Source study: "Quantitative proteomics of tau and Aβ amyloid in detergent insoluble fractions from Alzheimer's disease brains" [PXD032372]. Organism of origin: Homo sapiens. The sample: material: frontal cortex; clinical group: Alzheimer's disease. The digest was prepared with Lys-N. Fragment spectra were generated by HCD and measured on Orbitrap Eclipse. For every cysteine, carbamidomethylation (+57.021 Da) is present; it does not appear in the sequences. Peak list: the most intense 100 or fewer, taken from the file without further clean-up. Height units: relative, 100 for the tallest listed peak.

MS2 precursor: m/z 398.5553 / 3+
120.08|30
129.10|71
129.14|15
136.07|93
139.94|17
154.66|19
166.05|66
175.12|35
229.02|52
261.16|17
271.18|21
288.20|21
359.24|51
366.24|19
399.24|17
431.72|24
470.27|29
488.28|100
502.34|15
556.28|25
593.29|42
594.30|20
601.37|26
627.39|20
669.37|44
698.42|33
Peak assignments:
- y1, 175.12
- y2, 288.20
- y3, 359.24
- y4, 488.28
- y5, 601.37
- b5, 593.29
- y2-17, 271.18
- y4-18, 470.27
- Imm-Y, 136.07
- b5 isotope, 594.30
Leading candidate: KTEAYLEAIR
Certainty: 99%
Mods: none
Bonds covered: 5 of 9
Source protein: Secretogranin-3 (SCG3, Q8WXD2)
Species: Homo sapiens
Order taken from the database: K1-Y5